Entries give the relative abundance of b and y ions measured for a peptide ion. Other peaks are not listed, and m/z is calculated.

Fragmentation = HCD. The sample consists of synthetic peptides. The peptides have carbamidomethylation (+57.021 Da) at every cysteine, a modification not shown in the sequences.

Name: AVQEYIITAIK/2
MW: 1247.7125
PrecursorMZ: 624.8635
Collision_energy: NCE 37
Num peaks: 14
147.1128 52 y1
171.1128 62 b2
260.1969 40 y2
299.1714 30 b3
331.2340 39 y3
428.2140 12 b4
432.2816 100 y4
545.3657 89 y5
591.2773 3 b5
658.4498 40 y6
704.3614 1 b6
821.5131 41 y7
950.5557 26 y8
1078.6143 14 y9

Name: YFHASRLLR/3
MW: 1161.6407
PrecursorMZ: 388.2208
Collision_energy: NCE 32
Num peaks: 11
175.1190 26 y1
288.2030 3 y2
311.1390 1 b2
322.7137 7 y5++
358.2323 58 y6++
401.2871 7 y3
426.7617 100 y7++
448.1979 2 b3
500.2960 54 y8++
644.4202 2 y5
715.4573 3 y6

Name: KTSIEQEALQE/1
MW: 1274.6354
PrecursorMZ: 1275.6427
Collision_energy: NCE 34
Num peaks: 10
276.1190 18 y2
317.1819 8 b3
430.2660 25 b4
559.3086 33 b5
687.3672 36 b6
717.3414 7 y6
816.4098 68 b7
887.4469 98 b8
1000.5309 100 b9
1128.5895 54 b10